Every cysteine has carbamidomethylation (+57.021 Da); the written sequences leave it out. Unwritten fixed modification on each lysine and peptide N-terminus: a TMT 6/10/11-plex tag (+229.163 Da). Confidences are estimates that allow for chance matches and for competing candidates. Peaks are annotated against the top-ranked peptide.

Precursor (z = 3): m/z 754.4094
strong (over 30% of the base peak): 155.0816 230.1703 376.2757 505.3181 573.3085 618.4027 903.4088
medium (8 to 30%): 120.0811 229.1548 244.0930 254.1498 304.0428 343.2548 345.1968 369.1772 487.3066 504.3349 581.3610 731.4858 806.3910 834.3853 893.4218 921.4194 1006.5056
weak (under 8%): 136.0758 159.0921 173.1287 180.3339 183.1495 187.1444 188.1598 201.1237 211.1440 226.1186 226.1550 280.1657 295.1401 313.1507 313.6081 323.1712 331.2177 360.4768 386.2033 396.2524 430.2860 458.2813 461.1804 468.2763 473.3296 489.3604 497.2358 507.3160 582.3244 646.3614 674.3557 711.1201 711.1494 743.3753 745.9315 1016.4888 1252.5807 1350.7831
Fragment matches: y1 +K at 376.28, y2 +E at 505.32, y3 +I at 618.40, y4 +L at 731.49, b1 +D at 345.20, b2 +I at 458.28, b3 +D at 573.31, b4 +T at 674.36, b5 +C at 834.39, b6 +S at 921.42, y2-H2O at 487.31, b6-H2O at 903.41, b7-H2O at 1016.49, a2 at 430.29, a4 at 646.36, a5 at 806.39, a6 at 893.42, int PG at 155.08, int SI-CO at 173.13, int IP-CO at 183.15, int SI at 201.12, int IP at 211.14, int DQ at 244.09, int PGV at 254.15, int PGVD at 369.18, int PGVDQ at 497.24, cleaved tag at 230.17
Ranking:
1. DIDTCSIPGVDQLIEK (prob. 0.99)
Chemical formula: C92[13C]8H167N21[15N]2O33S; Monoisotopic mass: 2260.2026 Da; Share of listed intensity explained: 71%; Backbone bonds with an ion: 10 of 15; Protein match: Cingulin-like protein 1 (Cgnl1, Q6AW69); Taxon: Mus musculus; Measured neutral mass: 2260.206 Da; Order taken from the database: I7-Q12

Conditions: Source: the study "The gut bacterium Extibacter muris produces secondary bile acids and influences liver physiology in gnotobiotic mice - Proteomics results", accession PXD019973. Taxonomy: Mus musculus. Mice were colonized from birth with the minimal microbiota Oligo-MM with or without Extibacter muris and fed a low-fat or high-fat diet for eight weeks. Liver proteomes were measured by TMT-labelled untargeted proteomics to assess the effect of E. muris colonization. Recorded for this sample: material: liver. Digested with trypsin. Mass spectrometer used: Q Exactive HF.